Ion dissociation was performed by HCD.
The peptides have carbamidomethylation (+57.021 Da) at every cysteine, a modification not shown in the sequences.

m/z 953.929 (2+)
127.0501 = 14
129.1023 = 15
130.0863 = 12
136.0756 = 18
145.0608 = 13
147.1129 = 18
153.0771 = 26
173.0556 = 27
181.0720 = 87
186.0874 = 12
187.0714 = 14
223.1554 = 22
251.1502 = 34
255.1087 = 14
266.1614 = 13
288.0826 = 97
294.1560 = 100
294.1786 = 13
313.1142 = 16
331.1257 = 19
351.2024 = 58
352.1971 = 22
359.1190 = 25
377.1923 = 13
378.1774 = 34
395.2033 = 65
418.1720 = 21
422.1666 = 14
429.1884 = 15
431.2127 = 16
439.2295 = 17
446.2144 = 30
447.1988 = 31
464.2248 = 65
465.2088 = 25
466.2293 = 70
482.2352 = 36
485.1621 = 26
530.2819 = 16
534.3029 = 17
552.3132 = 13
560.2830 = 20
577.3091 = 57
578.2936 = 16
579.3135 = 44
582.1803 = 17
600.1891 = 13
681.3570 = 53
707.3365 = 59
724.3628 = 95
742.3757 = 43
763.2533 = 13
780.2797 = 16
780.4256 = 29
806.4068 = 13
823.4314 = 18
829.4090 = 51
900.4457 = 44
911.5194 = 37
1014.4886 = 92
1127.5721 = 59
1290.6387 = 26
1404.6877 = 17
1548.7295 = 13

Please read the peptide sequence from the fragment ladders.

The precursor ion at m/z 953.929 carries charge 2+, so its neutral mass is 1905.843 Da.

y series, read from the C-terminus, beginning at water plus a proton (19.018):
y1 147.1129: +128.0951 = K
y2 294.1786: +147.0657 = F
y3 351.2024: +57.0238 = G
y4 466.2293: +115.0269 = D
y5 579.3135: +113.0842 = L/I
y6 742.3757: +163.0622 = Y
y7 829.4090: +87.0333 = S
y8 900.4457: +71.0367 = A
y9 1014.4886: +114.0429 = N
y10 1127.5721: +113.0835 = L/I
y11 1290.6387: +163.0666 = Y
y12 1404.6877: +114.0490 = N
y14 1548.7295: +144.0418 = possibly G + S (order not shown)
Final y -> MH+: 358.12 = an open gap

b ladder (N-terminus first), start = proton (1.007):
b2 173.0556: +172.0483 = possibly D + G (order not shown)
b3 288.0826: +115.0270 = D
b4 359.1190: +71.0364 = A
b? 780.2797: +421.1607 = an open gap

Sequence with mass gaps: {172.0483}DA{144.0418}NYLNASYLDGFK. I and L are not distinguished.

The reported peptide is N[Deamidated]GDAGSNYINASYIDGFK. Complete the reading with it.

The gap of 172.0483 is N[Deamidated]G, calculated 172.048.
The gap of 144.0418 is GS, calculated 144.053.
The whole peptide comes to 1905.838 Da, against 1905.843 measured.

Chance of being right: 0.99
Fragment annotation: 147.1129 = y1, 294.1786 = y2, 351.2024 = y3, 466.2293 = y4, 579.3135 = y5, 742.3757 = y6, 829.4090 = y7, 900.4457 = y8, 1014.4886 = y9, 1127.5721 = y10, 1290.6387 = y11, 1404.6877 = y12, 1548.7295 = y14, 173.0556 = b2, 288.0826 = b3, 359.1190 = b4, 780.2797 = b8, 129.1023 = y1-H2O, 130.0863 = y1-NH3, 724.3628 = y6-H2O, 485.1621 = b6-H2O, 600.1891 = b7-NH3, 763.2533 = b8-NH3, 145.0608 = a2, 331.1257 = a4, 186.0874 = internal NA, 187.0714 = internal DA, 422.1666 = internal GSNY, 136.0756 = imm. Y